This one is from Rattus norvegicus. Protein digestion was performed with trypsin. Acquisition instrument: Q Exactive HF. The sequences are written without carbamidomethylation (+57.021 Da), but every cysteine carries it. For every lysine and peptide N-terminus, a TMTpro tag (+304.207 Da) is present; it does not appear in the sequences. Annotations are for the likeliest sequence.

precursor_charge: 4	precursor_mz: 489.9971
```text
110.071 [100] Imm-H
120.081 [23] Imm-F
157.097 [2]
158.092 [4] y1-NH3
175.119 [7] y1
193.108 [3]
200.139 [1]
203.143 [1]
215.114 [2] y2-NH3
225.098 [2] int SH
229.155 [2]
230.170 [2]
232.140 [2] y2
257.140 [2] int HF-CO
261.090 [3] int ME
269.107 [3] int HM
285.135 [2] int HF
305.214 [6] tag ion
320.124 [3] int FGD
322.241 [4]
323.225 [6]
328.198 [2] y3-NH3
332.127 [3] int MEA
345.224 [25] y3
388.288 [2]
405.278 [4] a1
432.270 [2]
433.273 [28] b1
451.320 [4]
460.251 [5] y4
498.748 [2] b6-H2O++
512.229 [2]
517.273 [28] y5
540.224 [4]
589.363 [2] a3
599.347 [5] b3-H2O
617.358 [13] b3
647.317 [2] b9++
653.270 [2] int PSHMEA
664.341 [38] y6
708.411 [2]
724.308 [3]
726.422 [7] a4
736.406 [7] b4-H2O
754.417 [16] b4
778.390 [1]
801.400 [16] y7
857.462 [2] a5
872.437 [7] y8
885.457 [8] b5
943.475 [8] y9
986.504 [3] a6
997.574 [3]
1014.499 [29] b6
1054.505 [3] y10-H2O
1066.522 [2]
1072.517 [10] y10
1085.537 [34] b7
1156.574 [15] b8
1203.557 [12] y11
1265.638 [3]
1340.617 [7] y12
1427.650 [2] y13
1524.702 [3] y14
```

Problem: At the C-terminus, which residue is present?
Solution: Arginine, i.e. R.

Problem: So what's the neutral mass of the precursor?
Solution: 1955.959 Da, found by subtracting 1.00728 from the m/z and multiplying the difference by 4.

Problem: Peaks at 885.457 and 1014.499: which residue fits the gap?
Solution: The gap amounts to 129.042; the matching residue is glutamate (E) at residue mass 129.043.

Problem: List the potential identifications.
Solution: QPSHMEAAHFGDLGR
How sure: firm